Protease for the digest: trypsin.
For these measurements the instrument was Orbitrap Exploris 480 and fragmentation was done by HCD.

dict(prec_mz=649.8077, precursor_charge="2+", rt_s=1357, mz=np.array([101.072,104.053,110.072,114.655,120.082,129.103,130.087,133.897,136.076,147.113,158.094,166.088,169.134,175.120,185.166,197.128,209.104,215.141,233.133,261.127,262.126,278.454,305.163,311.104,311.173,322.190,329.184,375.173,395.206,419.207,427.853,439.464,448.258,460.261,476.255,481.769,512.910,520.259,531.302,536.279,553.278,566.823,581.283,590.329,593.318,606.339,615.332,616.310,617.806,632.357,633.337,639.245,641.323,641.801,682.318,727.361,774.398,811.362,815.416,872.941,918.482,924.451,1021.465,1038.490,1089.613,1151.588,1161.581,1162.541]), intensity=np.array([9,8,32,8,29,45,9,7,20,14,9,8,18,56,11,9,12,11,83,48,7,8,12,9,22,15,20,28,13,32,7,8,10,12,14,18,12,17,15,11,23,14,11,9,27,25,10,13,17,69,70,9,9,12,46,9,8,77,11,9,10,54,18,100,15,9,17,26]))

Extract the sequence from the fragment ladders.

From precursor m/z 649.8077 and charge 2+, the neutral mass comes to 1297.601 Da.

Beginning at water plus a proton (19.018), read the y ions from the C-terminus:
y1 175.120: +156.102 = R
y3 395.206: +220.086 = tentatively G + Y, order unknown
y5 553.278: +158.072 = tentatively A + S, or G + T, order unknown
y6 682.318: +129.040 = E
y7 811.362: +129.044 = E
y8 924.451: +113.089 = L/I
y9 1038.490: +114.039 = N
y10 1151.588: +113.098 = L/I
What remains between the final y ion and the whole peptide (MH+)? 147.02 = M(+15.99)

The b series is read from the N-terminus and starts from a proton (1.007):
b2 261.127: +260.120 = tentatively L/I + M(+15.99), or P + Y, order unknown
b3 375.173: +114.046 = N

Together the steps give M[+15.9949]LNLEE[158.072][220.086]R, with each open stretch written as its mass. Any L could be I.

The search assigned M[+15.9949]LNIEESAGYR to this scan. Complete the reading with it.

SA weighs 158.069, for the gap of 158.072.
GY weighs 220.085, for the gap of 220.086.
Peptide mass: 1297.597 Da (calculated).

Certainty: firm
Peak identities: {"104.05": "imm M", "136.08": "imm Y", "158.09": "y1-NH3+", "175.12": "y1+", "197.13": "b2-CH4SO+", "233.13": "a2+", "261.13": "b2+", "311.17": "b3-CH4SO+", "375.17": "b3+", "395.21": "y3+", "553.28": "y5+", "617.81": "parent-CH4SO++", "682.32": "y6+", "811.36": "y7+", "924.45": "y8+", "1021.47": "y9-NH3+", "1038.49": "y9+", "1151.59": "y10+"}